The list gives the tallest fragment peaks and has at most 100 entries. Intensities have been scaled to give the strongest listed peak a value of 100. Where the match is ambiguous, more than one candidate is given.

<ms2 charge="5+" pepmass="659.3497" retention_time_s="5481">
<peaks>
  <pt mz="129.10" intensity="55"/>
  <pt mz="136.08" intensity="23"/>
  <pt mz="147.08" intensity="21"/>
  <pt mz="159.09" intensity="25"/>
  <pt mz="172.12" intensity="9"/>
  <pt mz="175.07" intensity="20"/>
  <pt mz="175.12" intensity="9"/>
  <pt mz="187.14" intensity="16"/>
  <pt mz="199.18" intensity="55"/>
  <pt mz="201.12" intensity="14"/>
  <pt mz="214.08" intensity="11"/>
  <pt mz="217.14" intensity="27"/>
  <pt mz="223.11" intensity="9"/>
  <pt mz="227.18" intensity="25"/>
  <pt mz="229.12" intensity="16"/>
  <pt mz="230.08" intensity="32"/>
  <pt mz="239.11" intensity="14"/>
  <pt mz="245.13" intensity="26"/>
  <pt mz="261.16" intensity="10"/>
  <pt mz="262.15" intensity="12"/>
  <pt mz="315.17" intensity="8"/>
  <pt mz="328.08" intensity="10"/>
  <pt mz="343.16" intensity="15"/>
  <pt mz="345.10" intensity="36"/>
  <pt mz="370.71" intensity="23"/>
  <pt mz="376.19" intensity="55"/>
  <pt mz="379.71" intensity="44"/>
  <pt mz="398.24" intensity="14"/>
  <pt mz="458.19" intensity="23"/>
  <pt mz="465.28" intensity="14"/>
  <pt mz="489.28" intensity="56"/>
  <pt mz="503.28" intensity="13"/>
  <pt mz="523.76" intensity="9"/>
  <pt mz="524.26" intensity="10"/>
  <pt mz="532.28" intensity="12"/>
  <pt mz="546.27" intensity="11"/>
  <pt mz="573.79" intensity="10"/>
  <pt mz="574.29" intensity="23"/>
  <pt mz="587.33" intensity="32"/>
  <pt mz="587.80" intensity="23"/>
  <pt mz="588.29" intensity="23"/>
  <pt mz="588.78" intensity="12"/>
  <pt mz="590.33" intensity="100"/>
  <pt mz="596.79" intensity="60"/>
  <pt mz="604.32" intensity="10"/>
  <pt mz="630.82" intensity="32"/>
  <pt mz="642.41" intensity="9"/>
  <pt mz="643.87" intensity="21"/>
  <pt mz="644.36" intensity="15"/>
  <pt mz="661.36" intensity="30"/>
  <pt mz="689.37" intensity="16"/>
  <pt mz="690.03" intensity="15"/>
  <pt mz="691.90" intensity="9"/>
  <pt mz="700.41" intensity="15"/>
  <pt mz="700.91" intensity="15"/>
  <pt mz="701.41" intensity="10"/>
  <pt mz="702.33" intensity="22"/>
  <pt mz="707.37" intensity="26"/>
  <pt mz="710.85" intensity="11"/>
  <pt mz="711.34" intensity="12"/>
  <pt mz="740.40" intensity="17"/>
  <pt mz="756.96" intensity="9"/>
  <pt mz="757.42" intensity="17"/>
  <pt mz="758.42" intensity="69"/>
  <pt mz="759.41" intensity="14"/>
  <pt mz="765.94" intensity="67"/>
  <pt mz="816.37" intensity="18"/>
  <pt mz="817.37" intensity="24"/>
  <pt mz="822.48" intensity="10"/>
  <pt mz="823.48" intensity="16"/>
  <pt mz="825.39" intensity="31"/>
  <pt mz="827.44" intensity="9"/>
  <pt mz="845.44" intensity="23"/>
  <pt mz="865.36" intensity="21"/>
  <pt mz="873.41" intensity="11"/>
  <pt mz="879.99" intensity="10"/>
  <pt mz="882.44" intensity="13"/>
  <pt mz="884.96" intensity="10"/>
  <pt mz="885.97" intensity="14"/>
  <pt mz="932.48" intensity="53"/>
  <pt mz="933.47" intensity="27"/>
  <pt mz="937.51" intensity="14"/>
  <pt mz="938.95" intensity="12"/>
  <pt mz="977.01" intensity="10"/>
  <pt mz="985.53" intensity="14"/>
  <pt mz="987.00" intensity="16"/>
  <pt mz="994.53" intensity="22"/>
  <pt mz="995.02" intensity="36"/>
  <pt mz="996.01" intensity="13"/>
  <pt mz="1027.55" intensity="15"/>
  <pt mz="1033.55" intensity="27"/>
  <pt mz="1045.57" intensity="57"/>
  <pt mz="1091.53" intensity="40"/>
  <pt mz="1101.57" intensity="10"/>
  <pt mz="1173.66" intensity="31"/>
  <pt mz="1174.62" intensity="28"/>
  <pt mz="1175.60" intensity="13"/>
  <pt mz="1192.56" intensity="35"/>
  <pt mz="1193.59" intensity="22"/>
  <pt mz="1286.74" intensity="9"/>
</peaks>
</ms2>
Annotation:
| m/z | ion |
|---|---|
| 175.12 | y1 |
| 262.15 | y2 |
| 376.19 | y3 |
| 489.28 | y4 |
| 590.33 | y5 |
| 661.36 | y6 |
| 758.42 | y7 |
| 379.71 | y7++ |
| 845.44 | y8 |
| 932.48 | y9 |
| 1045.57 | y10 |
| 1173.66 | y11 |
| 587.33 | y11++ |
| 1286.74 | y12 |
| 643.87 | y12++ |
| 700.41 | y13++ |
| 765.94 | y14++ |
| 822.48 | y15++ |
| 879.99 | y16++ |
| 994.53 | y18++ |
| 227.18 | b2 |
| 465.28 | b4 |
| 1091.53 | b10 |
| 546.27 | b10++ |
| 1192.56 | b11 |
| 596.79 | b11++ |
| 710.85 | b13++ |
| 825.39 | b15++ |
| 740.40 | y7-H2O |
| 370.71 | y7-H2O++ |
| 827.44 | y8-H2O |
| 1027.55 | y10-H2O |
| 691.90 | y13-NH3++ |
| 757.42 | y14-NH3++ |
| 985.53 | y18-H2O++ |
| 702.33 | b13-NH3++ |
| 816.37 | b15-H2O++ |
| 873.41 | b16-NH3++ |
| 199.18 | a2 |
| 147.08 | int SS-CO |
| 175.07 | int SS |
| 201.12 | int LS |
| 217.14 | int IM-CO |
| 229.12 | int LD |
| 230.08 | int DN |
| 239.11 | int TH |
| 245.13 | int IM |
| 315.17 | int LNS |
| 343.16 | int LDN |
| 345.10 | int DND |
| 458.19 | int LDND |
| 700.91 | y13++ 13C |
| 995.02 | y18++ 13C |
Suggested sequence: IITHPN(-17.03)FNGNTLDNDIMLIKLSSPATLNSR
Match confidence: 0.35
Also possible: IITHPNFN(-17.03)GNTLDNDIMLIKLSSPATLNSR (0.35); IITHPNFNGN(-17.03)TLDNDIMLIKLSSPATLNSR (0.05)
Too few site-determining ions to place the modification firmly.
Neutral mass: 3291.712 Da

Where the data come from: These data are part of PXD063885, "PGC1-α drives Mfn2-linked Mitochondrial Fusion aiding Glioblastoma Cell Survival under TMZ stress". The sample material stems from Homo sapiens. Digestion: trypsin. The fragmentation method was HCD, and the measurements were made on Orbitrap Exploris 240.